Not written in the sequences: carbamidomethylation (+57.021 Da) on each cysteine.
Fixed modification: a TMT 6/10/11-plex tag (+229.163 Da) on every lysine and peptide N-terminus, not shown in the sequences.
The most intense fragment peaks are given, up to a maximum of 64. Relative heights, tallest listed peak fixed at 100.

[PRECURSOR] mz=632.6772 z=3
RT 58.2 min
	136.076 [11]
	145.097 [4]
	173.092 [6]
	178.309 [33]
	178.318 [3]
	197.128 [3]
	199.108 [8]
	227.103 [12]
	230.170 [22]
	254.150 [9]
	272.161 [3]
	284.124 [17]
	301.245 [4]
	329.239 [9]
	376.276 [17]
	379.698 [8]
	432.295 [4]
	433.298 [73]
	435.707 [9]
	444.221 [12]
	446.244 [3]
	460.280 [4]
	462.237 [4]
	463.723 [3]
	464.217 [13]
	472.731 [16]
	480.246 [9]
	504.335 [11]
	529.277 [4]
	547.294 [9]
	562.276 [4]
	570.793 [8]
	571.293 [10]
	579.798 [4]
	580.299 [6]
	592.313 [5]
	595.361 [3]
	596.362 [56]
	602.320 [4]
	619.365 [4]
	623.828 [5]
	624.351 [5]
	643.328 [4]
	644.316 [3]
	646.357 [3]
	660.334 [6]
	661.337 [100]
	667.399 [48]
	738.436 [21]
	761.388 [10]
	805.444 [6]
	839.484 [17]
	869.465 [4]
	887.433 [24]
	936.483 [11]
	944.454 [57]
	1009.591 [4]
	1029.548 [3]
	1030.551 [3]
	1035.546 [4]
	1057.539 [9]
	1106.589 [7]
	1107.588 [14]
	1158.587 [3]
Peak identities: 376.276 is y1, 433.298 is y2, 596.362 is y3, 667.399 is y4, 738.436 is y5, 839.484 is y6, 1009.591 is y8, 446.244 is b2, 547.294 is b3, 661.337 is b4, 887.433 is b6, 944.454 is b7, 1057.539 is b8, 1158.587 is b9, 529.277 is b3-H2O, 643.328 is b4-H2O, 644.316 is b4-NH3, 1029.548 is a8, 145.097 is internal TA-CO, 173.092 is internal TA, 199.108 is internal PE-CO, 227.103 is internal PE, 254.150 is internal GLT-H2O, 272.161 is internal GLT, 284.124 is internal PEG, 136.076 is immonium Y, 230.170 is cleaved tag, 1030.551 is a8 iso1
Leading candidate: TDTNPEGLTAAYGK [confident]
Formula: C77[13C]8H136N18[15N]2O28
Mass error: +2.9 ppm
Matched intensity: 67%
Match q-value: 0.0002
Neutral mass: 1895.010 Da

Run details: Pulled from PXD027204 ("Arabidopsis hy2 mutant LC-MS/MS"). Species of origin: Arabidopsis thaliana. Sample details: strain: Col-4; material: seedlings; genotype: wild type; medium: half-strength Murashige and Skoog, 1% sucrose, agar; fraction: 5. Enzyme: trypsin. Peptides were fragmented with HCD and the spectra were recorded on Orbitrap Fusion Lumos.